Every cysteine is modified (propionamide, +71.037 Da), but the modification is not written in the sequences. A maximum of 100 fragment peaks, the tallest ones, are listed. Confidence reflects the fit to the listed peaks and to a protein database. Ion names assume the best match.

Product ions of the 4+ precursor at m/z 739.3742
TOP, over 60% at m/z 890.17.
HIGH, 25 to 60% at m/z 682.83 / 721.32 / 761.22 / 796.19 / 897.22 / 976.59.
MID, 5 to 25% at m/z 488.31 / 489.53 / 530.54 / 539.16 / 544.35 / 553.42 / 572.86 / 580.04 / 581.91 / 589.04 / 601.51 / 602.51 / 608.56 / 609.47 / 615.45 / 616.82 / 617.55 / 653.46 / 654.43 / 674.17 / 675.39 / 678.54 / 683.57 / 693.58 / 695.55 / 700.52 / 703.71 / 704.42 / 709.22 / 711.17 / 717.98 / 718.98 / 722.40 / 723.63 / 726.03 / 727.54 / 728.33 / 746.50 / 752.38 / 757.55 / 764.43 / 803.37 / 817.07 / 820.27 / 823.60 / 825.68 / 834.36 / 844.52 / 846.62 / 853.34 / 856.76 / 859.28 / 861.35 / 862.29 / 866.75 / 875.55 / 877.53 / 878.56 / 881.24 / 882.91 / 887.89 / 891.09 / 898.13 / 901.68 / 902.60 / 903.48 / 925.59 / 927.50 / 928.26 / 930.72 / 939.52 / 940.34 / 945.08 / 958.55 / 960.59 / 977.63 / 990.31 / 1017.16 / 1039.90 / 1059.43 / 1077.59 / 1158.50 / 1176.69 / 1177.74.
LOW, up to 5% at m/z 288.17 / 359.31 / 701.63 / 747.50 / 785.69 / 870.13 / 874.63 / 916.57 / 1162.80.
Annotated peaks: 288.17 is y2 +LR; 359.31 is y3 +A; 488.31 is y4 +E; 601.51 is y5 +L; 700.52 is y6 +V; 757.55 is y7 +G; 844.52 is y8 +S; 901.68 is y9 +G; 553.42 is y11 2+ +GF; 1162.80 is y12 +G; 581.91 is y12 2+; 617.55 is y13 2+ +A; 682.83 is y14 2+ +M; 761.22 is y16 2+ +GV; 825.68 is y17 2+ +E; 890.17 is y18 2+ +E; 939.52 is y19 2+ +V; 990.31 is y20 2+ +T; 693.58 is b6; 764.43 is b7 +A; 877.53 is b8 +L; 976.59 is b9 +V; 1077.59 is b10 +T; 1176.69 is b11 +V; 796.19 is b15 2+; 897.22 is b17 2+ +MA; 925.59 is b18 2+ +G; 1177.74 is b24 2+; 675.39 is b6-H2O; 958.55 is b9-H2O; 746.50 is b14 2+ or b7-H2O; 602.51 is y5 iso1; 701.63 is y6 iso1; 878.56 is b8 iso1; 902.60 is y9 iso1; 977.63 is b9 iso1
Top candidate: LYDATEALVTVEEGVMAGGFGSGVLEALR (confidence 99%)
PTMs: none; Chemical formula: C130H208N32O44S; Calculated mass: 2953.4743 Da; Intensity explained: 55%; Cleavages seen: 20 of 28; Neutral mass: 2953.468 Da; Order not fixed by the main ion series: L1-E6, G14-V15, G19-F20, L28-R29

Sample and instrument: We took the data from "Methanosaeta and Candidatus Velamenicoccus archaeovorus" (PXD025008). Differential ultracentrifugation (10 000 S and 100 S), protein extraction, SDS-PAGE with 10 slices per lane, in-gel trypsin digestion, C18 ZipTip cleanup, Easy-nLC II nano-HPLC with LTQ Orbitrap Velos MS/MS. Recorded for this sample: run type: fraction series; organism: Methanosaeta and Candidatus Velamenicoccus archaeovorus (enrichment culture); material: cells; medium: methanogenic medium with limonene as carbon source; extract: 10 000 S pellet (10kS cells); fraction: gel slice 04. The protein sample was treated with trypsin for digestion. Run on LTQ Orbitrap Velos, fragmented with CID. The fragment scans are low resolution (about ±0.5 m/z).